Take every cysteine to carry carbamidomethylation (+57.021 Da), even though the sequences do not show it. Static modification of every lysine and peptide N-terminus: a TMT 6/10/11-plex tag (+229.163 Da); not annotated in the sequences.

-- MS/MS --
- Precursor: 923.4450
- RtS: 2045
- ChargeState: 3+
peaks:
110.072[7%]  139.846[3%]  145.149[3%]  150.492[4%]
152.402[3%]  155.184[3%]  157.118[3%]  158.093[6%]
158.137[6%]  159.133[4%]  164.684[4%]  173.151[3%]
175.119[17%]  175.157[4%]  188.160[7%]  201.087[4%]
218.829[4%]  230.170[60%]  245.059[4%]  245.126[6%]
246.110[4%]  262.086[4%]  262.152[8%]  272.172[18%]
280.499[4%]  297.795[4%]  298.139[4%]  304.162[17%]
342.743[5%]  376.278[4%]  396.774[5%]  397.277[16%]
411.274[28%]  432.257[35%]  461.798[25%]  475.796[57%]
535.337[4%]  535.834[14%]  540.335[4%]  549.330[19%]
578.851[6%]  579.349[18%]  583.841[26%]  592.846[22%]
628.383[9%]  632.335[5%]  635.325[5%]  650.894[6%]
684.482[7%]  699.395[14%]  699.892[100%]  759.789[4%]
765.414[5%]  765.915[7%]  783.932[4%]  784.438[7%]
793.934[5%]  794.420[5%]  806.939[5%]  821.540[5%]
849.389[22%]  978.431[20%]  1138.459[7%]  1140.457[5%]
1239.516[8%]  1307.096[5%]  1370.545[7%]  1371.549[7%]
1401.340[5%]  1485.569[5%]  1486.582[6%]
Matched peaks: 175.119 -> y1 +R | 262.152 -> y2 +S | 432.257 -> y4 +AV | 632.335 -> y6 +AE | 849.389 -> y8 +GC | 978.431 -> y9 +E | 1138.459 -> y10 +C | 1239.516 -> y11 +T | 1370.545 -> y12 +M | 1485.569 -> y13 +D | 684.482 -> b2 +PK | 342.743 -> b2(2+) | 821.540 -> b3 +H | 411.274 -> b3(2+) | 475.796 -> b4(2+) +E | 549.330 -> b5(2+) +F | 592.846 -> b6(2+) +S | 699.892 -> b8(2+) +VD | 765.414 -> b9(2+) +M | 158.093 -> y1-NH3 | 245.126 -> y2-NH3 | 583.841 -> b6-H2O(2+) | 806.939 -> b10-H2O(2+) | 201.087 -> internal AE | 262.086 -> internal TC | 110.072 -> imm H | 230.170 -> intact tag | 765.915 -> b9(2+) iso1 | 1371.549 -> y12 iso1 | 1486.582 -> y13 iso1
Peptide candidates: {"PKHEFSVDMTCEGCAEAVSR": 0.99}
Elemental formula: C110[13C]8H188N30[15N]2O38S3
Error: -0.1 ppm
Intensity explained: 65%
Bond coverage: 15 of 19
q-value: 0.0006
Organism: Mus musculus
Precursor neutral mass: 2767.313 Da
Order not shown by the fragments: P1-K2, G13-C14, A15-E16, A17-V18

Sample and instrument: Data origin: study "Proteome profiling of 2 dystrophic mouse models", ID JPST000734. Organism of origin: Mus musculus. The sample: strain: C57BL/6 background; material: tibialis anterior muscle; health: mixed: healthy and Duchenne muscular dystrophy models; time: 16 weeks of age; multiplexed genotypes: wild type, mdx, mdx52 (3 mice each); fraction: IEF fraction 72. Digestion was done with trypsin. The measurements used Q Exactive as the mass spectrometer and HCD for fragmentation.